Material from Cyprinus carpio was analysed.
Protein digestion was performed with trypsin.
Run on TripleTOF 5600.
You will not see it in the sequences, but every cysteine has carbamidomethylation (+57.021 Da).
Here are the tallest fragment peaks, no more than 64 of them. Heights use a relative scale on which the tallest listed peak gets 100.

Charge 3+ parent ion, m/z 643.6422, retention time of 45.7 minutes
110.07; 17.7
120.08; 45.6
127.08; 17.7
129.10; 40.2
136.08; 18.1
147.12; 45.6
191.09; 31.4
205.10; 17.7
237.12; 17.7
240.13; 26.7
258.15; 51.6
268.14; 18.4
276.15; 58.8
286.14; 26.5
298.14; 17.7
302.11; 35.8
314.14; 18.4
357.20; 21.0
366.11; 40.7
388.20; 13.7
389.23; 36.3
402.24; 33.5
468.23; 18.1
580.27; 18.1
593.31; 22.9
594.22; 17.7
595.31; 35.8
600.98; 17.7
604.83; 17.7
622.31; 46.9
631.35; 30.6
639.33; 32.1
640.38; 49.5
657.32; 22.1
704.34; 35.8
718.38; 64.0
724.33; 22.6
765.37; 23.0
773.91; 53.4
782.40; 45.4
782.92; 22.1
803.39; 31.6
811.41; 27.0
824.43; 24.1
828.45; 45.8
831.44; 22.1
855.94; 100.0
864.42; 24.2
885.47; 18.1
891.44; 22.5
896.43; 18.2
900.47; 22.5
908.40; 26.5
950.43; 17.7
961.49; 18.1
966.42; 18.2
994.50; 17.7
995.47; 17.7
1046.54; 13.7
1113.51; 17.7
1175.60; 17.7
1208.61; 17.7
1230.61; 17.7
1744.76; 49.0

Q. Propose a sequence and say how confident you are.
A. M[Oxidation]AM[Oxidation]QNLNDRLASYLEK, very high

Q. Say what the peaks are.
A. y1+ 147.12 | y3+ 389.23 | y5+ 639.33 | y10+ 1208.61 | y10++ 604.83 | y12++ 718.38 | y13++ 782.40 | y14++ 855.94 | y15++ 891.44 | b3+ 366.11 | y1-H2O+ 129.10 | y2-H2O+ 258.15 | y4-NH3++ 268.14 | y5-NH3+ 622.31 | y13-NH3++ 773.91 | b3-CH4SO+ 302.11 | a2+ 191.09

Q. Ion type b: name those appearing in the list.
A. b3.

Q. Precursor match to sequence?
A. m/z calculated: 643.6450. Resulting error: -4.4 ppm.